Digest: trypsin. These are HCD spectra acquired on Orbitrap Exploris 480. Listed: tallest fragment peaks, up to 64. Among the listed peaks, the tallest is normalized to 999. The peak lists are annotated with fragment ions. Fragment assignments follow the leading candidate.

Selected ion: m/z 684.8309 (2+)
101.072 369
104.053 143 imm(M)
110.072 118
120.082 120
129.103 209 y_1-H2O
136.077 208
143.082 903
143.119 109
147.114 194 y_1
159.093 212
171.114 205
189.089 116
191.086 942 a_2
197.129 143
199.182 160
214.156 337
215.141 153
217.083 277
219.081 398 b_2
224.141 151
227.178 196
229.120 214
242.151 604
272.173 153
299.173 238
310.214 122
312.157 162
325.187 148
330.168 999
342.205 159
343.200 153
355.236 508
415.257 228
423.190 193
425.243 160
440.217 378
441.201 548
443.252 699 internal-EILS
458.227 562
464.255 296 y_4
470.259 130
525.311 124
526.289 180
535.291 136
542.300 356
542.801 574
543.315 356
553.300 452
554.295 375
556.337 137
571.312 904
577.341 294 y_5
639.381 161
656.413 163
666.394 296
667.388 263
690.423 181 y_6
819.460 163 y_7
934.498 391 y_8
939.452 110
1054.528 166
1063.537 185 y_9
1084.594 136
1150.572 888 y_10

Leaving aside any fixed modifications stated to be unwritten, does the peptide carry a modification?
No.

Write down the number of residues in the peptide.
12 residues long.

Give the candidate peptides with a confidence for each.
SMSEDEILSMVK (confidence 99%)

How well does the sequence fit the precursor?
With a calculated m/z of 684.8229, the error comes to +11.7 ppm.

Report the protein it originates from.
Transcriptional regulator (C3Y92_02295, A0A4P6HGE6, Solidesulfovibrio carbinolicus), residues 22 to 33.

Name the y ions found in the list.
y1, y4, y5, y6, y7, y8, y9 and y10.